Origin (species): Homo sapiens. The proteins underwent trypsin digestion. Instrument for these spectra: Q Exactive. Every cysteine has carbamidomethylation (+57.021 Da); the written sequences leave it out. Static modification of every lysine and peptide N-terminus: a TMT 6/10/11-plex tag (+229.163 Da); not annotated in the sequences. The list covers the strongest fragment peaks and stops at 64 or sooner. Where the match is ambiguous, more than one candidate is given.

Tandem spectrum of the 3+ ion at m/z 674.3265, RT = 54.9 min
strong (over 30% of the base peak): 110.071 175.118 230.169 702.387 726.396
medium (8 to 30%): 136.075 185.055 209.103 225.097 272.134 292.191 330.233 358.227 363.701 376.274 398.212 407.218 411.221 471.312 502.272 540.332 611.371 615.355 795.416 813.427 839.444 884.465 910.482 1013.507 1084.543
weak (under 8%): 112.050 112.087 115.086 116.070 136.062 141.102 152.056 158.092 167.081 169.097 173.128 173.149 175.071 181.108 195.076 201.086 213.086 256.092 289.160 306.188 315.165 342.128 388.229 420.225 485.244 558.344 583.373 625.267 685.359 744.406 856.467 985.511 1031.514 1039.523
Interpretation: QLS(ph)ADSAEAHSLNVNR
Chance of being right: 0.90
Competing matches: QLSADS(ph)AEAHSLNVNR, 0.10
Mods: phosphorylation on S3 | Molecular formula: C77[13C]4H135N25[15N]O32P | Precursor mass error: -0.1 ppm | Backbone bonds with an ion: 11 of 15 | Organism: Homo sapiens | Precursor neutral mass: 2019.958 Da | Residues the ladder does not order: S3-A7
Fragment ions (first sequence): 110.071 (immonium H) | 112.087 (immonium R-NH3) | 158.092 (y1-NH3) | 175.118 (y1) | 181.108 (int. AH-CO) | 201.086 (int. AE) | 209.103 (int. AH) | 225.097 (int. HS) | 230.169 (cleaved tag) | 272.134 (y2-NH3) | 289.160 (y2) | 315.165 (int. SLN) | 330.233 (a1) | 358.227 (b1) | 388.229 (y3) | 411.221 (y7-H2O(2+)) | 420.225 (y7(2+)) | 471.312 (b2) | 485.244 (y4-NH3) | 502.272 (y4) | 540.332 (b3-H3PO4) | 611.371 (b4-H3PO4) | 615.355 (y5) | 685.359 (y6-NH3) | 702.387 (y6) | 726.396 (b5-H3PO4) | 813.427 (b6-H3PO4) | 839.444 (y7) | 884.465 (b7-H3PO4) | 910.482 (y8) | 1013.507 (b8-H3PO4) | 1039.523 (y9) | 1084.543 (b9-H3PO4)